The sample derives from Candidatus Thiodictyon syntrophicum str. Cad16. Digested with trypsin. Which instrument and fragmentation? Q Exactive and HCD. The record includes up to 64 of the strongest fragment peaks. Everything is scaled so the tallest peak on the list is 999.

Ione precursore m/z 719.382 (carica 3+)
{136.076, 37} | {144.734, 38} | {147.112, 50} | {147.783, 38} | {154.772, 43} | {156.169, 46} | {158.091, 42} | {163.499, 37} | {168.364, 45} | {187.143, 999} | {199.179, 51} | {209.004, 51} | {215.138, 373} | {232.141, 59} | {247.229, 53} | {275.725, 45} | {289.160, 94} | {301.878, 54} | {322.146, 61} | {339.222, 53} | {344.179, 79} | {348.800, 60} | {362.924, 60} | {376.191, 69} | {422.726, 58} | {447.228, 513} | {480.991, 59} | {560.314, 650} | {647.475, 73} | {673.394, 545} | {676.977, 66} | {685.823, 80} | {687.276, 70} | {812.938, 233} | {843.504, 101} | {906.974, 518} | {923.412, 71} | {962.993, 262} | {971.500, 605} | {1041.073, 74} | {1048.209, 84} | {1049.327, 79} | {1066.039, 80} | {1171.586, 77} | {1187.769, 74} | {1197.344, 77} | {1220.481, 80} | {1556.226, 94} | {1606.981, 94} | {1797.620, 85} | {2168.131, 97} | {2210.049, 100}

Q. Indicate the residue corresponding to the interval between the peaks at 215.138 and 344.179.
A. That is a gap of 129.041, so it matches glutamate (E) (residue mass 129.043).

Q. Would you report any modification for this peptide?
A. None to report.

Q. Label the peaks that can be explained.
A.
y2+ +GR	232.141
y3+ +G	289.160
y4+ +S	376.191
y5+ +A	447.228
y6+ +I	560.314
y7+ +I	673.394
y9+ +GL	843.504
y16++	812.938
y18++ +TS	906.974
y19++ +E	971.500
b2+ +TL	215.138
b3+ +E	344.179
b13++	685.823
b19++	962.993
y1-NH3+	158.091
a2+	187.143

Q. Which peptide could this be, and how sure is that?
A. TLETSARPIDNDGLIIASGGR
Est. probability: 0.99
Other contenders: n/a

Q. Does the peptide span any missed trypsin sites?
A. No.